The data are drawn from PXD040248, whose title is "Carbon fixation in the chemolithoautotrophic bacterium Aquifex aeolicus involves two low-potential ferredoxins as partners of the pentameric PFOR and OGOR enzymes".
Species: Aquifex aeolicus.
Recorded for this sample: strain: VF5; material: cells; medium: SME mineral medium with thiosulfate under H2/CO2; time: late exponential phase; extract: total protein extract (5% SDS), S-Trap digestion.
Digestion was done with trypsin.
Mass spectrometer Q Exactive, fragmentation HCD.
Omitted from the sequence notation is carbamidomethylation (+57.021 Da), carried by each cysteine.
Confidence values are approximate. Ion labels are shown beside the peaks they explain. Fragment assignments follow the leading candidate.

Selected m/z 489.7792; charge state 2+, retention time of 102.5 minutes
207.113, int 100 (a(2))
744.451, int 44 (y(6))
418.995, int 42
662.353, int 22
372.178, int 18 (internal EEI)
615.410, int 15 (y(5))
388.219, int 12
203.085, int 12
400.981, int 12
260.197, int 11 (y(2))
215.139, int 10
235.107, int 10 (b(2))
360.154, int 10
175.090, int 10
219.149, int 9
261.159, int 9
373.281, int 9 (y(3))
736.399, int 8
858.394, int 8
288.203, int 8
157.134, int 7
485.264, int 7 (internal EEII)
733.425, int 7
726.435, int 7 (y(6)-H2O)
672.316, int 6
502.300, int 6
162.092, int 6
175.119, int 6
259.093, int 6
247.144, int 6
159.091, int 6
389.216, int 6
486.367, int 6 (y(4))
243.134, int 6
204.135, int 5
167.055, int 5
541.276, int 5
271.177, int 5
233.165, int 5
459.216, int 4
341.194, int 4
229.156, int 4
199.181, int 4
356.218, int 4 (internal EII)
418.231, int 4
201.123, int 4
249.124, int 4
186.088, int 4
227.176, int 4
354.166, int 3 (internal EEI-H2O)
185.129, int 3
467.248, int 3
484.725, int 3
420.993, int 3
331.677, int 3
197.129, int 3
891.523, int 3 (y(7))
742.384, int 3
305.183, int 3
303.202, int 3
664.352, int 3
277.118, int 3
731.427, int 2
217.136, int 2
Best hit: SFEEIILK
Probability correct: 99%
Lower-ranked matches: none found
Mods: none | Intensity explained: 41% | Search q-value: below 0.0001 | Organism: Aquifex aeolicus | Order not fixed by the main ion series: L7-K8
Probably co-isolated: GGAILAQWMAEHGK, charge 3, m/z 490.25; its peaks: 186.088 = b(3), 204.135 = y(2), 341.194 = y(3), 541.276 = y(5), 672.316 = y(6), 858.394 = y(7)